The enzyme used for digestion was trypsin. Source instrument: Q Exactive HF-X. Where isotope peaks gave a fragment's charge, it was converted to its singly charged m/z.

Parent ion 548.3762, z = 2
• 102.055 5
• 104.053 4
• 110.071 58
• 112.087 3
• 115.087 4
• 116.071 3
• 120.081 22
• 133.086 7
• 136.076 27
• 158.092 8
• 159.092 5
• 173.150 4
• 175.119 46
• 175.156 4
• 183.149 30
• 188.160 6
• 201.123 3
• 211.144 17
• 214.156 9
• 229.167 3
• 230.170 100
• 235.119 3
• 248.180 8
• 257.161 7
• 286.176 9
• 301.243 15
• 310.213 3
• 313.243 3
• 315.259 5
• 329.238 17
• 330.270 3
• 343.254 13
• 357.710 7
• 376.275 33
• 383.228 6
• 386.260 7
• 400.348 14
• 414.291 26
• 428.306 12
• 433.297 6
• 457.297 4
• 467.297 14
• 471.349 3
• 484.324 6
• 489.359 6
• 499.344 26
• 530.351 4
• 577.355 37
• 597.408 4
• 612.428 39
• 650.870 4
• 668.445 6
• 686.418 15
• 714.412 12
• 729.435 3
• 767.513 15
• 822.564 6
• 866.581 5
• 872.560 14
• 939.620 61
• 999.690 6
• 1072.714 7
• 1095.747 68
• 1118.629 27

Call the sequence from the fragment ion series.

The 2+ precursor at m/z 548.3762 corresponds to a neutral mass of 1094.738 Da.

y series, C-terminal end first, starting from the mass of water plus a proton (19.018):
y1 175.119: +156.101 = R
y(n) 484.324: +309.205 = unidentified residues
y(n) 597.408: +113.084 = L/I
y(n) 668.445: +71.037 = A
y(n) 767.513: +99.068 = V
Mass difference, last y ion to MH+: 328.23 = V with the terminal +229.16

Reading from the N-terminal end, the b series starts at a proton (1.007):
b1 329.238: +328.231 = V with the terminal +229.16
b2 428.306: +99.068 = V
b3 499.344: +71.038 = A
b4 612.428: +113.084 = L/I
b6 822.564: +210.136 = possibly L/I + P
The gap from the last b ion to the whole peptide (MH+, less water) is 255.17, which corresponds to possibly R + V

Given the precursor mass, the b ion at 822.564 and the y ion at 175.119 break bonds that are 99.07 apart: V

That gives [TMT6plex]-VVAL<210.136>VR; these steps do not settle the rest. L stands for leucine or isoleucine, which have the same mass.

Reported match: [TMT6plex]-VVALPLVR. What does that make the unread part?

PL weighs 210.137, for the gap of 210.136.
The whole peptide comes to 1094.738 Da, against 1094.738 measured.

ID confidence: 0.99
Interpreted peaks: 230.170 (intact tag) | 1095.747 (precursor) | 175.119 (y1) | 612.428 (b4) | 499.344 (b3) | 329.238 (b1) | 301.243 (a1) | 767.513 (y7) | 467.297 (y4-NH3) | 428.306 (b2) | 158.092 (y1-NH3) | 257.161 (y2-NH3) | 822.564 (b6) | 484.324 (y4) | 668.445 (y6) | 597.408 (y5) | 112.087 (R-NH3 immonium) | 471.349 (a3) | 310.213 (int. PLV)